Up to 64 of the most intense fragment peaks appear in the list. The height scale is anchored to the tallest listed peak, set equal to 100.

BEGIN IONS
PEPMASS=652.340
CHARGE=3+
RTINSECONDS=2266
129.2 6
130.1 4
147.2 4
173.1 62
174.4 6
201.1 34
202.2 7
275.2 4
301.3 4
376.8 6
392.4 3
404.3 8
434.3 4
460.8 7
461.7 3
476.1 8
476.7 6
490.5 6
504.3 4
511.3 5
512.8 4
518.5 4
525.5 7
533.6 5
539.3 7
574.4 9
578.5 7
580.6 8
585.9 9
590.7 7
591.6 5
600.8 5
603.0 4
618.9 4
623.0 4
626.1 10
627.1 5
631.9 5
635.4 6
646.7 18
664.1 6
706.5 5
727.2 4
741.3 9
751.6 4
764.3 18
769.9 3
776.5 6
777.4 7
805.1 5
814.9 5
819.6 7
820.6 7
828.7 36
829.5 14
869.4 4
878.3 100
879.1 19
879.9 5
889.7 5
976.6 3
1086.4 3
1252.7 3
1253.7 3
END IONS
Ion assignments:
- 147.2: y1
- 275.2: y3
- 404.3: y4
- 574.4: y6
- 889.7: y9
- 976.6: y10
- 664.1: y13²⁺
- 764.3: y15²⁺
- 828.7: y16²⁺
- 878.3: y17²⁺
- 201.1: b2
- 490.5: b9²⁺
- 626.1: b12²⁺
- 173.1: a2
- 585.9: y12²⁺ or y17³⁺
- 646.7: parent-H2O³⁺
Call: TVVEAERGHSLAMAVEGAK (confidence 0.99)
Molecular formula: C82H139N25O28S; Explained intensity: 55%; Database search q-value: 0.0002; Precursor neutral mass: 1953.998 Da

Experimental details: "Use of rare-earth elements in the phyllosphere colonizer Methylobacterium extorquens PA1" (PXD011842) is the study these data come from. Derived from Methylorubrum extorquens PA1. Cells lysed in 8 M urea by sonication, reduced with TCEP, alkylated with iodoacetamide, trypsin-digested, C18-desalted; nanoLC on a 50 cm EASY-Spray C18 column, Orbitrap Fusion DDA top-speed with HCD and ion-trap MS2. The sample: strain: PA1; material: bacterial cells. Protease used: trypsin. Instrument and fragmentation method: Orbitrap Fusion, HCD. Fragments were measured at unit resolution, so match them within 0.5 m/z.